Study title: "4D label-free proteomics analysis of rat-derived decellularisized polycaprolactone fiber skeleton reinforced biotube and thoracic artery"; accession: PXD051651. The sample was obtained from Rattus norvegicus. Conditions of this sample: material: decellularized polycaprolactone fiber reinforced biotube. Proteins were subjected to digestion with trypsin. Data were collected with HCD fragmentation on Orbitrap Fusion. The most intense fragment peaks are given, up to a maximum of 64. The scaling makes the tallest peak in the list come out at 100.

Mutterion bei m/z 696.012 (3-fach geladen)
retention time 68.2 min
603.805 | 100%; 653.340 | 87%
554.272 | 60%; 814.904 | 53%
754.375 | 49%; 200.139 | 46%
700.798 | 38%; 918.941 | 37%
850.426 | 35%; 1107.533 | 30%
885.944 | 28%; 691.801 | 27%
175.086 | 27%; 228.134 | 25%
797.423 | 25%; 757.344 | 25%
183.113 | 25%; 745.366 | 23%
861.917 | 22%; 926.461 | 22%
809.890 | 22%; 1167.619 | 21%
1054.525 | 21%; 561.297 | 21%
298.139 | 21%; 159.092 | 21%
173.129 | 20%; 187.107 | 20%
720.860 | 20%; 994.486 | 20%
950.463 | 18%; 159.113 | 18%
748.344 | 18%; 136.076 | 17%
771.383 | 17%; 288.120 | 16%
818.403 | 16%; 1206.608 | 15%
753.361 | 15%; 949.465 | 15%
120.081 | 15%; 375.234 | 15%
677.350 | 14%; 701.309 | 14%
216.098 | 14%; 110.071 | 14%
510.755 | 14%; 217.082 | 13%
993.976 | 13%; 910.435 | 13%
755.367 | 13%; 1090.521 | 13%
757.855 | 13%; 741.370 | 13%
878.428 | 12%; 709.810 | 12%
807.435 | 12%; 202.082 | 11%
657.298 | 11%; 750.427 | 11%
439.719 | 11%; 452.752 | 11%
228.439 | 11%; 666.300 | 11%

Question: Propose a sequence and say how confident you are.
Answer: VSEAASTSWLQEHVADLSR (secure, 99%)

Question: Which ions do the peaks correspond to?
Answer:
375.234  y3
561.297  y5
797.423  y7
926.461  y8
1054.525  y9
1167.619  y10
677.350  y11^2
720.860  y12^2
771.383  y13^2
814.904  y14^2
850.426  y15^2
885.944  y16^2
950.463  y17^2
993.976  y18^2
187.107  b2
298.139  b3-H2O
754.375  b14-H2O^2
159.113  a2
288.120  internal SEA
110.071  imm. H
159.092  imm. W
994.486  y18^2 13C

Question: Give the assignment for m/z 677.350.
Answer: m/z 677.350 corresponds to y11^2, i.e. the last 11 residues (WLQEHVADLSR), charge 2+.

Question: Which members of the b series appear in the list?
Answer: b2.